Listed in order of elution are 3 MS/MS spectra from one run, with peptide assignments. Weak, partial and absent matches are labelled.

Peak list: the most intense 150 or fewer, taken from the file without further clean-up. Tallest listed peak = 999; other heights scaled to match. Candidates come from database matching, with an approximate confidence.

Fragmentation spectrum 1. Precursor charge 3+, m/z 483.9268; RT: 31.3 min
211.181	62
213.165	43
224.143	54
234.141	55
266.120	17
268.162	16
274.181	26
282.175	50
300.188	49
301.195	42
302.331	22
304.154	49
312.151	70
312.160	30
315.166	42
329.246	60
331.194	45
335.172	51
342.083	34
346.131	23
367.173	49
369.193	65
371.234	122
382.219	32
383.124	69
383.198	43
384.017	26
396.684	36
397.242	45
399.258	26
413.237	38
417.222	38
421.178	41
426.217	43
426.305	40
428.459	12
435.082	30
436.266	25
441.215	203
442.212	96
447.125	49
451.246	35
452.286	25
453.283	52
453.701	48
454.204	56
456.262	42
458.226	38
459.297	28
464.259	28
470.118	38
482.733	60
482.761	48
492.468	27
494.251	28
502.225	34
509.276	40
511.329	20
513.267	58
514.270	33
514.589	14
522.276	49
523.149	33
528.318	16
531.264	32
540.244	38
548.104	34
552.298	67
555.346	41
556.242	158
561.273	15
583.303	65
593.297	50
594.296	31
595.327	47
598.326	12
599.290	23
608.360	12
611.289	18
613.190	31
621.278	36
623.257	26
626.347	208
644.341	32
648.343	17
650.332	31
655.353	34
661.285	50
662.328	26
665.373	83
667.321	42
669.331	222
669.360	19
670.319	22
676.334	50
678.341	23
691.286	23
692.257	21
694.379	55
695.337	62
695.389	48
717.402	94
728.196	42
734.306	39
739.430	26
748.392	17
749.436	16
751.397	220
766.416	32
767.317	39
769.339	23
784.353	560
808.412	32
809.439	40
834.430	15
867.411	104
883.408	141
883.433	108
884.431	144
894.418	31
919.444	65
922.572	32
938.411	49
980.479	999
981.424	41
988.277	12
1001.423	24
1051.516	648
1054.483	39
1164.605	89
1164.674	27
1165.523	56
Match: VSVIAPVDLDHRE
Match probability: 99%
Explained peaks: b_3-H2O 268.16, y_5^2 335.17, b_4 399.26, y_3 441.22, y_7^2 442.21, b_5-H2O 452.29, int. LDHR 522.28, y_4 556.24, y_5 669.33, y_6-NH3 767.32, y_6 784.35, y_7 883.43, y_8 980.48, y_9 1051.52, y_10 1164.61

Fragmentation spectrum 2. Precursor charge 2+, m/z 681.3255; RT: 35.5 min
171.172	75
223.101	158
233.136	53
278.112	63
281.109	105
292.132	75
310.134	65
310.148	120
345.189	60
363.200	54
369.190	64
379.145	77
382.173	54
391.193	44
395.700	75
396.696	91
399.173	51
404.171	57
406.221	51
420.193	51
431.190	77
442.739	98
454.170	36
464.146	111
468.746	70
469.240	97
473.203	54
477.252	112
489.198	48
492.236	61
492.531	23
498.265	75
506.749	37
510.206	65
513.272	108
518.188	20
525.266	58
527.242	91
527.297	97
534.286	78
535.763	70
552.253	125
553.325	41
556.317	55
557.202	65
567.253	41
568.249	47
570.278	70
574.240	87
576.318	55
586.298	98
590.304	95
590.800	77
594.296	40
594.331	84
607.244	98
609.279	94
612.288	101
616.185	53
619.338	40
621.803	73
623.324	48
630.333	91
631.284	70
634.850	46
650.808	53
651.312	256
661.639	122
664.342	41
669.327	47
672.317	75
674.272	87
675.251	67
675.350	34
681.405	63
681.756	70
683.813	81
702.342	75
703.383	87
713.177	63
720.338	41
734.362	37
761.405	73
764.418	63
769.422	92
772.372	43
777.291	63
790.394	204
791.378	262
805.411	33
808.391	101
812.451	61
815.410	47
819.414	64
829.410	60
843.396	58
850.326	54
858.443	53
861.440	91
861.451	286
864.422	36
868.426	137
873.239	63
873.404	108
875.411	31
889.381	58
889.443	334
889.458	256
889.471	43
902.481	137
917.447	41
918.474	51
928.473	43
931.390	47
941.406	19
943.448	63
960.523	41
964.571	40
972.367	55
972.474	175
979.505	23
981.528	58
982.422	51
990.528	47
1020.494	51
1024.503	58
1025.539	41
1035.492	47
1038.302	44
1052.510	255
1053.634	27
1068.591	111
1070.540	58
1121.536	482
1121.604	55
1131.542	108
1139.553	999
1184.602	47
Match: APGAHGAIDVYSFG
Match probability: 35%
Lower-ranked matches: something unlisted, 65%
Explained peaks: y_3-H2O 292.13, y_3 310.13, b_9^2 395.70, y_4 473.20, b_12^2 570.28, precursor-H2O^2 672.32, b_8 675.35, b_9-H2O 772.37, b_9 790.39, b_10 889.46, b_11 1052.51, b_12-H2O 1121.54, b_12 1139.55

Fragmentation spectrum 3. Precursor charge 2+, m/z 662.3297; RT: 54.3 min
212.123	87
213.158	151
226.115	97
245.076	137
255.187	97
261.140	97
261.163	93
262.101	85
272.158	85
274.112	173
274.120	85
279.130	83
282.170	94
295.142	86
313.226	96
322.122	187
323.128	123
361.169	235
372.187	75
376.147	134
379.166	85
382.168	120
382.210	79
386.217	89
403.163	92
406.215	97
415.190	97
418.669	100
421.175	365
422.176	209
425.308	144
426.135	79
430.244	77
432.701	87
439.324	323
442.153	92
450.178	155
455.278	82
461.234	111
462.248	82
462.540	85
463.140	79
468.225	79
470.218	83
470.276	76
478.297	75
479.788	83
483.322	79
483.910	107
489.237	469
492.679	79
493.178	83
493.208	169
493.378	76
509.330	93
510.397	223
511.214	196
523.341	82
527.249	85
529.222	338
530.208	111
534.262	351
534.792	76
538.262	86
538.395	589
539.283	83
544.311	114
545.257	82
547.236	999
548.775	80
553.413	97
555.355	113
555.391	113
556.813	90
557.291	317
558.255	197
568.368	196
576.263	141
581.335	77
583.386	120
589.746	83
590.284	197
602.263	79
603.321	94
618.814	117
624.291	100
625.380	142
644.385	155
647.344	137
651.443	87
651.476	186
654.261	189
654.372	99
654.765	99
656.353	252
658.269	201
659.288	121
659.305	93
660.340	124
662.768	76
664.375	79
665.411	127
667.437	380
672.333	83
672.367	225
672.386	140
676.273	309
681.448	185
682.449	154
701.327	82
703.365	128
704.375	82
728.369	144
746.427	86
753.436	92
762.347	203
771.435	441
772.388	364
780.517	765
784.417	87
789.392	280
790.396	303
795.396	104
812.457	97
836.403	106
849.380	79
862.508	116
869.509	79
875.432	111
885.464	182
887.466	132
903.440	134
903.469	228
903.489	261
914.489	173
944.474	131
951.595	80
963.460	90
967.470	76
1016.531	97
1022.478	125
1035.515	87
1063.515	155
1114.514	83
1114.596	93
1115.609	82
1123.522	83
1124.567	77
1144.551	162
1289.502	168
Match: SITPDYLIC[Carbamidomethyl]LE
Match probability: 80%
Lower-ranked matches: something unlisted, 20%
Explained peaks: y_2 261.14, y_3-H2O 403.16, y_3 421.18, y_3+i 422.18, y_4 534.26, y_5 647.34, b_6-H2O 659.31, b_7-H2O 772.39, b_7 790.40, b_8-H2O 885.46, b_8 903.49, y_8 1022.48, a_9 1035.52, b_9 1063.52, y_9 1123.52

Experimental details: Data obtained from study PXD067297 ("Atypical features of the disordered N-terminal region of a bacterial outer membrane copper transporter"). The sample originates from Caulobacter vibrioides NA1000. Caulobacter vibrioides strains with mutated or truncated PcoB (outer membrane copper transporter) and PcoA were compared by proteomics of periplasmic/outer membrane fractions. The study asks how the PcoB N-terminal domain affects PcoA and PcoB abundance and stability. Sample conditions: strain: NA1000; medium: PYE. Protease: trypsin. Data acquired on timsTOF Pro.